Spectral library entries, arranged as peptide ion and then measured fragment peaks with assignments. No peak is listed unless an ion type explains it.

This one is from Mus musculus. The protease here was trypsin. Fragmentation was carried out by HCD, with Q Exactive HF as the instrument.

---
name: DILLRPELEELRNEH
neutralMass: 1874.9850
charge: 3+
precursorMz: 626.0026
m_z: [102.055, 110.072, 156.077, 201.124, 229.119, 334.678, 342.202, 555.269, 587.658, 620.002, 620.337, 633.308, 650.331, 668.348, 711.362, 759.393, 767.904, 797.394, 815.936, 824.447, 837.478, 860.965, 926.437, 1208.650, 1209.650, 1265.604]
int: [12, 50, 43, 100, 27, 12, 6, 6, 6, 5, 9, 5, 13, 7, 10, 5, 31, 8, 9, 79, 7, 24, 5, 5, 5, 6]
ann: ["immonium E", "immonium H", "y1+", "a2+", "b2+", "y5++", "b3+", "y4+", "y14+++", "precursor-H2O+++", "precursor-H2O+++ isotope", "y10++", "y5-H2O+", "y5+", "y11++", "y12-NH3++", "y12++", "y6+", "y13-NH3++", "y13++", "b7+", "b14++", "y7+", "b10+", "b10+ isotope", "y10+"]
Certainty: very high